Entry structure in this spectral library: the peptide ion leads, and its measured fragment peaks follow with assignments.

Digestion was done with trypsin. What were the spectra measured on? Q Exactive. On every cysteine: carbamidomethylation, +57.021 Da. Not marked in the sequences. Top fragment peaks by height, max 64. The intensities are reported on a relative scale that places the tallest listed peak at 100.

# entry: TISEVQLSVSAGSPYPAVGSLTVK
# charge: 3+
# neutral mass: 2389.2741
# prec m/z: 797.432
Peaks
* 136.076 | 10.3 Y immonium
* 141.102 | 5.4 int. PA-CO
* 142.122 | 4.9
* 147.112 | 6.7 y1
* 159.076 | 7.4 int. SA
* 169.097 | 16.0 int. PA
* 185.092 | 5.0 int. SP
* 187.144 | 76.8 a2
* 201.124 | 4.7 int. IS
* 215.139 | 30.2 b2
* 216.098 | 8.8 int. SAG
* 217.082 | 11.9 int. SE
* 228.134 | 7.5 int. VQ
* 233.128 | 38.6 int. PY-CO
* 242.150 | 5.7 int. QL
* 246.181 | 4.5 y2
* 261.124 | 15.7 int. PY
* 268.166 | 7.8 int. PAV
* 284.161 | 4.9 b3-H2O
* 285.120 | 4.2
* 302.172 | 6.0 b3
* 312.155 | 5.0
* 316.150 | 9.0 int. SEV
* 325.187 | 4.2 int. PAVG
* 347.229 | 6.5 y3
* 383.228 | 4.2
* 412.221 | 4.1 int. PAVGS
* 413.203 | 10.3 b4-H2O
* 420.727 | 4.2
* 421.230 | 4.4
* 429.212 | 4.7 int. PYPA
* 431.214 | 7.4 b4
* 436.266 | 30.8 y9++
* 440.250 | 6.3
* 444.210 | 7.0 int. SEVQ
* 460.313 | 4.1 y4
* 507.294 | 4.5
* 512.270 | 10.2 b5-H2O
* 513.778 | 4.2
* 525.304 | 5.0 int. PAVGSL
* 530.283 | 6.2 b5
* 547.345 | 5.1 y5
* 557.293 | 9.9
* 599.306 | 5.9
* 604.366 | 27.3 y6
* 608.341 | 10.5
* 626.351 | 6.2
* 640.328 | 5.1 b6-H2O
* 644.326 | 5.2
* 658.341 | 6.7 b6
* 703.434 | 25.6 y7
* 725.376 | 4.1
* 753.416 | 5.5 b7-H2O
* 771.425 | 4.5 b7
* 774.472 | 19.5 y8
* 840.450 | 8.4 b8-H2O
* 858.456 | 4.2 b8
* 871.524 | 100.0 y9
* 939.516 | 4.0 b9-H2O
* 1034.589 | 11.3 y10
* 1131.640 | 42.6 y11
* 1218.675 | 4.7 y12
* 1275.695 | 8.5 y13
* 1433.761 | 5.8 y15
Est. probability: 0.99

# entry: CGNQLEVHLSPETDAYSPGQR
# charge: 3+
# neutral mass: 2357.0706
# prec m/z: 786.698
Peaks
* 110.071 | 75.1 H immonium
* 127.050 | 25.8
* 133.043 | 38.0 a1
* 136.076 | 17.9 Y immonium
* 145.043 | 9.4
* 175.119 | 20.8 y1
* 190.064 | 7.9 a2
* 199.108 | 16.5 int. PE-CO
* 201.033 | 13.8
* 218.059 | 43.2 b2
* 223.155 | 14.7 int. HL-CO
* 226.082 | 7.1
* 227.103 | 29.4 int. PE
* 237.135 | 8.1 int. VH
* 243.109 | 7.2 int. NQ
* 251.150 | 20.0 int. HL
* 290.162 | 7.0
* 301.187 | 9.6
* 311.172 | 15.6
* 328.150 | 9.5 int. PET
* 332.102 | 40.4 b3
* 348.168 | 8.4 int. EVH-H2O
* 349.129 | 14.1
* 366.178 | 22.3 int. EVH
* 440.226 | 22.7 y4-NH3
* 443.135 | 21.7 b4-NH3
* 443.177 | 9.3 int. PETD
* 457.252 | 57.0 y4
* 460.162 | 18.7 b4
* 460.706 | 7.1 b8-H2O++
* 461.253 | 8.2
* 469.712 | 19.7 b8++
* 479.262 | 14.4 int. LEVH
* 527.254 | 7.5 y5-NH3
* 528.224 | 8.6
* 544.284 | 69.8 y5
* 561.262 | 9.1 b10-NH3++
* 566.297 | 7.6
* 590.294 | 7.2
* 610.778 | 13.2 y11++
* 685.267 | 8.7 b6-NH3
* 707.346 | 46.8 y6
* 721.364 | 6.8
* 770.364 | 7.2 y14-H2O++
* 778.384 | 79.0 y7
* 782.348 | 8.9 b14-NH3++
* 784.331 | 11.1 b7-NH3
* 801.357 | 7.9 b7
* 802.367 | 9.2
* 893.412 | 35.5 y8
* 921.392 | 10.7 b8-NH3
* 938.416 | 10.3 b8
* 994.458 | 55.4 y9
* 1005.984 | 7.1
* 1104.486 | 8.2
* 1106.493 | 7.2
* 1121.510 | 9.0 b10-NH3
* 1123.500 | 25.9 y10
* 1139.534 | 11.5
* 1220.555 | 100.0 y11
* 1289.575 | 8.2 y12-H2O
* 1307.584 | 66.9 y12
* 1420.664 | 35.5 y13
* 1557.734 | 12.9 y14
Est. probability: 0.99

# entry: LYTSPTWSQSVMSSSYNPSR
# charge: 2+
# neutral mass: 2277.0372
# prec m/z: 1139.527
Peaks
* 136.076 | 30.9 Y immonium
* 159.092 | 25.2 W immonium
* 171.076 | 19.8
* 171.113 | 8.5 int. PT-CO
* 175.119 | 18.0 y1
* 181.097 | 9.9 int. PT-H2O
* 185.092 | 5.1 int. SP
* 199.108 | 18.4 int. PT
* 216.098 | 4.6 int. SQ
* 216.135 | 6.1
* 247.108 | 6.0 int. YT-H2O
* 249.160 | 59.6 a2
* 262.151 | 6.3 y2
* 265.119 | 4.4 int. YT
* 268.130 | 14.3 int. TSP-H2O
* 277.155 | 38.7 b2
* 286.140 | 5.2 int. TSP
* 300.171 | 4.8
* 342.178 | 17.2 y3-NH3
* 359.203 | 46.6 y3
* 360.190 | 18.2 b3-H2O
* 367.177 | 17.7 int. PTW-H2O
* 378.202 | 15.1 b3
* 385.188 | 12.9 int. PTW
* 387.188 | 4.9 int. TSPT
* 429.213 | 6.5
* 444.225 | 4.3
* 447.224 | 12.3 b4-H2O
* 454.208 | 5.8
* 456.220 | 7.9 y4-NH3
* 472.220 | 9.9 int. SPTW
* 473.248 | 15.8 y4
* 489.246 | 6.1
* 537.246 | 4.2
* 555.257 | 4.8 y10-H2O++
* 600.279 | 8.7 int. PTWSQ
* 636.309 | 14.8 y5
* 687.310 | 6.5 int. PTWSQS
* 723.342 | 21.0 y6
* 768.368 | 5.6
* 810.373 | 30.9 y7
* 831.408 | 4.3 b7-H2O
* 897.406 | 56.4 y8
* 907.412 | 10.5 y16++
* 1010.437 | 6.5 y9-H2O
* 1028.447 | 76.8 y9
* 1127.516 | 36.0 y10
* 1214.546 | 70.6 y11
* 1324.583 | 5.6 y12-H2O
* 1325.583 | 15.0 y12-NH3
* 1342.605 | 44.6 y12
* 1411.623 | 6.7 y13-H2O
* 1412.620 | 12.6 y13-NH3
* 1429.638 | 100.0 y13
* 1598.711 | 4.3
* 1615.718 | 33.2 y14
* 1716.762 | 15.3 y15
* 1717.769 | 19.8 y15 M+1
* 1796.792 | 7.7 y16-NH3
* 1798.795 | 4.2
* 1813.820 | 51.9 y16
* 1900.838 | 5.8 y17
* 1901.845 | 7.4 b17-H2O
* 2001.905 | 9.3 y18
Est. probability: 0.99

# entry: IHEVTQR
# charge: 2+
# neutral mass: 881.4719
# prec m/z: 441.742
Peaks
* 110.071 | 52.8 H immonium
* 112.087 | 1.7 R-NH3 immonium
* 129.102 | 9.1
* 130.086 | 5.3
* 138.066 | 3.3
* 147.113 | 6.7
* 166.054 | 1.8
* 166.061 | 36.3
* 175.119 | 17.6 y1
* 178.134 | 5.0
* 181.097 | 1.9
* 195.077 | 3.2
* 201.123 | 3.0 int. VT
* 212.103 | 2.8 int. TQ-H2O
* 213.087 | 1.8
* 221.103 | 1.9
* 223.156 | 12.9 a2
* 229.119 | 2.2 int. EV
* 230.114 | 3.1 int. TQ
* 234.124 | 15.9
* 239.114 | 6.4 int. HE-CO
* 241.083 | 1.7
* 246.181 | 2.8
* 249.098 | 5.0 int. HE-H2O
* 251.150 | 33.2 b2
* 267.108 | 14.9 int. HE
* 282.898 | 2.8
* 286.151 | 4.0 y2-NH3
* 303.178 | 3.1 y2
* 312.179 | 2.9
* 332.135 | 1.7
* 335.197 | 4.3
* 340.190 | 1.6
* 348.167 | 1.9 int. HEV-H2O
* 352.655 | 2.6
* 362.183 | 1.8 b3-H2O
* 366.178 | 2.8 int. HEV
* 367.192 | 5.1
* 375.192 | 2.1
* 376.196 | 2.6 y6-H2O++
* 380.192 | 7.8 b3
* 385.201 | 79.0 y6++
* 387.199 | 5.7 y3-NH3
* 395.199 | 2.5
* 404.225 | 9.8 y3
* 424.224 | 2.5
* 432.234 | 2.2
* 433.183 | 1.9
* 449.214 | 1.7
* 459.003 | 2.1
* 460.289 | 3.9
* 478.206 | 1.9
* 503.294 | 35.7 y4
* 531.323 | 4.4
* 532.328 | 6.2
* 540.289 | 3.1
* 588.311 | 2.2
* 614.325 | 9.3 y5-H2O
* 632.336 | 100.0 y5
* 669.388 | 4.8
* 704.303 | 2.8
* 769.396 | 9.9 y6
* 783.431 | 2.0
* 858.429 | 2.2
Est. probability: 0.99

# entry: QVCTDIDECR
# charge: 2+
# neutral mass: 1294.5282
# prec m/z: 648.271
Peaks
* 110.071 | 12.0
* 116.547 | 5.4
* 129.102 | 16.7
* 133.043 | 76.5 C(cam) immonium
* 153.066 | 10.8
* 155.118 | 14.9
* 158.092 | 7.3 y1-NH3
* 171.076 | 18.3
* 175.119 | 30.6 y1
* 182.129 | 66.0
* 183.113 | 71.4
* 200.139 | 88.3 a2
* 208.264 | 6.5
* 210.124 | 27.5 b2-H2O
* 211.107 | 14.2 b2-NH3
* 218.066 | 6.0
* 221.534 | 5.6
* 228.135 | 23.4 b2
* 228.260 | 6.5
* 234.091 | 14.1 int. CT-CO
* 239.027 | 7.0
* 262.086 | 7.4 int. CT
* 272.071 | 6.2
* 272.173 | 8.3
* 284.172 | 11.9
* 310.113 | 6.3
* 318.123 | 14.2 y2-NH3
* 335.150 | 51.0 y2
* 344.056 | 8.2
* 359.103 | 9.3 int. CTD-H2O
* 363.166 | 17.8
* 370.154 | 13.1 b3-H2O
* 371.139 | 8.4 b3-NH3
* 377.114 | 17.7 int. CTD
* 381.177 | 10.7
* 445.197 | 6.6
* 464.193 | 60.2 y3
* 480.199 | 10.1
* 509.741 | 6.5
* 579.219 | 70.4 y4
* 586.230 | 12.4 b5-H2O
* 639.264 | 38.3 precursor-H2O++
* 692.304 | 73.1 y5
* 699.987 | 6.5
* 759.292 | 7.5
* 807.331 | 52.8 y6
* 814.342 | 8.4 b7-H2O
* 891.356 | 6.7 y7-NH3
* 908.380 | 84.0 y7
* 959.391 | 14.6
* 978.402 | 11.7
* 994.503 | 8.4
* 997.430 | 6.7
* 1051.387 | 14.0 y8-NH3
* 1068.410 | 100.0 y8
Est. probability: 0.99